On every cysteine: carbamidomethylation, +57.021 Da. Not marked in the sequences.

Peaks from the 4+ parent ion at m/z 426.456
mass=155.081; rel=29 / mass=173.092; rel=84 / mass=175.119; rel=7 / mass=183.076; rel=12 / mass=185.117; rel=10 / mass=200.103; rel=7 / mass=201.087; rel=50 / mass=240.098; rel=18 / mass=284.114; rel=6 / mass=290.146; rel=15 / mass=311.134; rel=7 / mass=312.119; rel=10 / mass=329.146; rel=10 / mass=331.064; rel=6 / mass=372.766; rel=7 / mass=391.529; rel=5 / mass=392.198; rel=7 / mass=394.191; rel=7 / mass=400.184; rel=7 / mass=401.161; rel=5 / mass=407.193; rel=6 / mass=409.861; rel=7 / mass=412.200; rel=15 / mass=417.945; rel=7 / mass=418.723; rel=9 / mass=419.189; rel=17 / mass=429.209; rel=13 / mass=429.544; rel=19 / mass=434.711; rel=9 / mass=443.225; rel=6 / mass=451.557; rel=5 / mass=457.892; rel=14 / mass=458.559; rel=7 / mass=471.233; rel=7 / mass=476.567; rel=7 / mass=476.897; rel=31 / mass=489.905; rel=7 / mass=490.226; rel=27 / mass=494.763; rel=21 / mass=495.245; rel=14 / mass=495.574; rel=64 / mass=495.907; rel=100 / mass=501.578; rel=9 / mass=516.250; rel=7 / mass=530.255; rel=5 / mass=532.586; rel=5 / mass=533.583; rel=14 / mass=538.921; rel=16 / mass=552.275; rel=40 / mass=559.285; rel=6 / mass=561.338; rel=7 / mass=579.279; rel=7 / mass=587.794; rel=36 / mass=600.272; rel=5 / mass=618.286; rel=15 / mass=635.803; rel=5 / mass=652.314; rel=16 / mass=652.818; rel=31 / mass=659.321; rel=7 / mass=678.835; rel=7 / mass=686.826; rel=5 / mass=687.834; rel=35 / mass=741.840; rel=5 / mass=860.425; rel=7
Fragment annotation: 175.12 (y_1+) | 290.15 (y_2+) | 419.19 (y_3+) | 490.23 (y_4+) | 618.29 (y_5+) | 860.43 (y_6+) | 494.76 (y_7++) | 552.28 (y_8++) | 587.79 (y_9++) | 392.20 (y_9+++) | 652.31 (y_10++) | 687.83 (y_11++) | 501.58 (y_12+++) | 201.09 (b_2+) | 329.15 (b_3+) | 400.18 (b_4+) | 579.28 (y_9-NH3++) | 678.84 (y_11-H2O++) | 183.08 (b_2-H2O+) | 311.13 (b_3-H2O+) | 312.12 (b_3-NH3+) | 173.09 (a_2+) | 200.10 (int(QA))
Candidate: AEQAEADKK(+114.04)QAEDR
Assignment confidence: 0.70
Alternatives: AEQAEADK(+114.04)KQAEDR (0.30)
Species: Homo sapiens | Neutral mass: 1701.795 Da

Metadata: Sampled organism(s): Homo sapiens. Recorded for this sample: treatment: vehicle (DMSO). The peptides come from proteins digested with trypsin. MS instrument: Orbitrap Fusion Lumos | fragmentation: HCD.